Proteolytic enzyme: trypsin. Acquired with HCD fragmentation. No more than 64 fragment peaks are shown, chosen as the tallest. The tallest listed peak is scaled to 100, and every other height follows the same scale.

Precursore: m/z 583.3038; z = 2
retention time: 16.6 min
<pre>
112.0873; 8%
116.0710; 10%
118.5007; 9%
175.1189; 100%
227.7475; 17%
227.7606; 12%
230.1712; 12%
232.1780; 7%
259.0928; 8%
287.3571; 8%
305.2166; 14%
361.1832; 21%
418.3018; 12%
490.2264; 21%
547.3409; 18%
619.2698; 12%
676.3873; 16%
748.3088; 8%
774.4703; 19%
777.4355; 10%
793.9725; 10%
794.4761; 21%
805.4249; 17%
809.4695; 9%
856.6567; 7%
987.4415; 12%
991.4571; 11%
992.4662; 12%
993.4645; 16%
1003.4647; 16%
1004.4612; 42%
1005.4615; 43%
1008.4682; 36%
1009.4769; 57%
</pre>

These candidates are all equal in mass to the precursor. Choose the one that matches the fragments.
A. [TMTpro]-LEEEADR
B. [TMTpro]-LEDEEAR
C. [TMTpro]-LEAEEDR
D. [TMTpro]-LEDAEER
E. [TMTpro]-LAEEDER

Candidate A, [TMTpro]-LEEEADR.

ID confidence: confident
Explained peaks: y1 175.1189; y3 361.1832; y4 490.2264; b2 547.3409; b4 805.4249; b3 676.3873; cleaved tag 305.2166; y5 619.2698; b1 418.3018; a4 777.4355; immonium R-NH3 112.0873; y6 748.3088